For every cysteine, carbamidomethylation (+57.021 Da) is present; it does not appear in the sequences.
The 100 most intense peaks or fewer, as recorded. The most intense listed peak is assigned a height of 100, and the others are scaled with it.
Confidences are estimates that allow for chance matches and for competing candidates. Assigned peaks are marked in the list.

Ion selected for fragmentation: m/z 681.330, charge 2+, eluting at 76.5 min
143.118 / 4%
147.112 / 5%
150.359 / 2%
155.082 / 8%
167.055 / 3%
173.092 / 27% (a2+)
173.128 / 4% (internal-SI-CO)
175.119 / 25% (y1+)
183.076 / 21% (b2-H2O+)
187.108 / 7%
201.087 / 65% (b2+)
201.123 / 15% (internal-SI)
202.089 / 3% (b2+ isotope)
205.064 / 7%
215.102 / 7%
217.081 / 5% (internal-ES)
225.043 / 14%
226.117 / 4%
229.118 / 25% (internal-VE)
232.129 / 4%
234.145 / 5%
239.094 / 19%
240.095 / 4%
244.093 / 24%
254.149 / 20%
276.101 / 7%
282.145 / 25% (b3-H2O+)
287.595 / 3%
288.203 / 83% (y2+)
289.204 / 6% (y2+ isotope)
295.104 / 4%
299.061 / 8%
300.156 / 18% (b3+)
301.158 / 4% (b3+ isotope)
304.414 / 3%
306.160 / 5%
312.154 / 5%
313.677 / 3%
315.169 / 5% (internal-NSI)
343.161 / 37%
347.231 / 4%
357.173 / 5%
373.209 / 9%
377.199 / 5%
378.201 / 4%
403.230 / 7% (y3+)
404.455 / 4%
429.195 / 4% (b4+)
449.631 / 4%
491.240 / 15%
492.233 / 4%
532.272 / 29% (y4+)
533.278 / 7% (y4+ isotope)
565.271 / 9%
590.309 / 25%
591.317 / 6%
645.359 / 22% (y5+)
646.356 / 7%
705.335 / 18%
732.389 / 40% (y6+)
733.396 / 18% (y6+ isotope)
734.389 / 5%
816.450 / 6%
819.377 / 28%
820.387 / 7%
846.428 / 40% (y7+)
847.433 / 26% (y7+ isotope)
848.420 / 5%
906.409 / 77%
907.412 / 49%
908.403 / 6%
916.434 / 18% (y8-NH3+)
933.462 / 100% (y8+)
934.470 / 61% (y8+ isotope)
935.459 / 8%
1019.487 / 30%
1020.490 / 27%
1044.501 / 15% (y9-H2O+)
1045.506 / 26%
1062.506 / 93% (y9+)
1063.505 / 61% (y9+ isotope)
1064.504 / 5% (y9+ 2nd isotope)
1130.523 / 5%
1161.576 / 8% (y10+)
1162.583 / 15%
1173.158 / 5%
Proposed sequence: EAVESNSIEDLR (99%)
Modified residues: none | Theoretical neutral mass: 1360.6470 Da | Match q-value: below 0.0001

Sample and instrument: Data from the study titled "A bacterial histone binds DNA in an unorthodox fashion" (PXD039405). Digested with trypsin. Fragmentation was carried out by HCD.